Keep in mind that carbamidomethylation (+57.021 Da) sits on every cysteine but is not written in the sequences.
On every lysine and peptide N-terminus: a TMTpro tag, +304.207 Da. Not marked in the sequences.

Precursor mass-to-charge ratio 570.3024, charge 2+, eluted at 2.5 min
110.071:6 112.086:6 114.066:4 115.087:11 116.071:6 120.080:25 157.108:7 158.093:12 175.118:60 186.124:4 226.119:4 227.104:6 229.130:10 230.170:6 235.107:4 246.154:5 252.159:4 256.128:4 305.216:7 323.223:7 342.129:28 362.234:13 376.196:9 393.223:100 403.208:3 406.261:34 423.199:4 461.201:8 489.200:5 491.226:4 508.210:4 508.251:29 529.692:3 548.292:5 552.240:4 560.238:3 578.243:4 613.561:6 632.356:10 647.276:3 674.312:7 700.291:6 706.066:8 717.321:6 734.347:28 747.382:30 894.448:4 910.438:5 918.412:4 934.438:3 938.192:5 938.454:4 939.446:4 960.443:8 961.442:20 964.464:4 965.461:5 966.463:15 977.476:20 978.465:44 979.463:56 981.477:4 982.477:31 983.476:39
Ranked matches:
#1 TPEDFAR: confident
Formula: C44[13C]7H79N11[15N]2O16
Theoretical neutral mass: 1138.5943 Da
Precursor error: -3.6 ppm
Bonds covered: 5 of 6
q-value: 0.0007
Protein: Vacuolar protein sorting-associated protein VTA1 homolog (VTA1, Q9NP79)
Observed mass: 1138.590 Da
Termini: one end was not made by the enzyme
Order not fixed by the main ion series: P2-E3
Peak annotations: 393.223 [y_3], 175.118 [y_1], 406.261 [b_1], 747.382 [b_4], 508.251 [y_4], 342.129 [internal PED], 734.347 [y_6], 120.080 [Imm-F], 158.093 [y_1-NH3], 229.130 [y_2-NH3], 632.356 [b_3], 376.196 [y_3-NH3], 157.108 [y_1-H2O], 305.216 [cleaved tag], 112.086 [Imm-R-NH3], 717.321 [y_6-NH3], 246.154 [y_2], 491.226 [y_4-NH3], 894.448 [b_5]

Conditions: Sample organism: Homo sapiens. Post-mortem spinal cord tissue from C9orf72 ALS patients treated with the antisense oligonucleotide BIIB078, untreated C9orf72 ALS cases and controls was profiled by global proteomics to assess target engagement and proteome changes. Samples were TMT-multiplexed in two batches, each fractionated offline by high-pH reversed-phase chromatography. Sample conditions: run type: fraction series; material: spinal cord tissue; extract: high-pH reversed-phase peptide fraction; fraction: 49. The enzyme used for digestion was trypsin. The mass spectrometer used was Orbitrap Astral, with HCD as the fragmentation method.